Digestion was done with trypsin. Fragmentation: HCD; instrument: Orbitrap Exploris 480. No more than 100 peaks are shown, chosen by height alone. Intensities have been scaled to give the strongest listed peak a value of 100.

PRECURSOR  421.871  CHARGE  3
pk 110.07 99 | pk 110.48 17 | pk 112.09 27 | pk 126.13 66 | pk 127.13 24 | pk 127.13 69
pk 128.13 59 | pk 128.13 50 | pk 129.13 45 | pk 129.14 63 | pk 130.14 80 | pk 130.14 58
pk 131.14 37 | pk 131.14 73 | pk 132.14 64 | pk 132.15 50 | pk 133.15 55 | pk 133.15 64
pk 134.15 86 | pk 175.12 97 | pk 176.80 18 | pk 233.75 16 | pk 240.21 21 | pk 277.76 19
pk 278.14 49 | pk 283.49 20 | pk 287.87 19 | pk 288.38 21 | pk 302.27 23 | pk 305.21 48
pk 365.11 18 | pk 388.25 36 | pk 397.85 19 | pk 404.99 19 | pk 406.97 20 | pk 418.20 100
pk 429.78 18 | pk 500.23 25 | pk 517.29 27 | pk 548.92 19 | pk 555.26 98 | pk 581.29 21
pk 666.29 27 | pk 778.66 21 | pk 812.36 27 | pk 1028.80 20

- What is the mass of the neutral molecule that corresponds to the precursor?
  1262.591 Da, calculated as (m/z − 1.00728) × 3.

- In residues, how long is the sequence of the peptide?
  Its length is 7 residues.

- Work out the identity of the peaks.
    175.12 y1+ +R
  418.20 y3+ +NE
  555.26 y4+ +H
  278.14 y4++
  812.36 y6+ +EQ
  581.29 b2+ +[TMTpro]-M[Oxidation]E
  666.29 y5-NH3+
  517.29 b2-CH4SO+
  110.07 imm H
  112.09 imm R-NH3
  305.21 intact tag
  126.13 reporter ion
  127.13 reporter ion
  127.13 reporter ion
  128.13 reporter ion
  128.13 reporter ion
  129.13 reporter ion
  129.14 reporter ion
  130.14 reporter ion
  130.14 reporter ion
  131.14 reporter ion
  131.14 reporter ion
  132.14 reporter ion
  132.15 reporter ion
  133.15 reporter ion
  133.15 reporter ion
  134.15 reporter ion

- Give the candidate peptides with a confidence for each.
  1. [TMTpro]-M[Oxidation]EQHNER	secure, 99%

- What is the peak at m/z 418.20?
  That's y3+ at m/z 418.20, in other words the last 3 residues (NER), charge 1+.

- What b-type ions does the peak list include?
  b2.

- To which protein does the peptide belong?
  Alpha-taxilin (TXLNA, P40222), residues 288 to 294.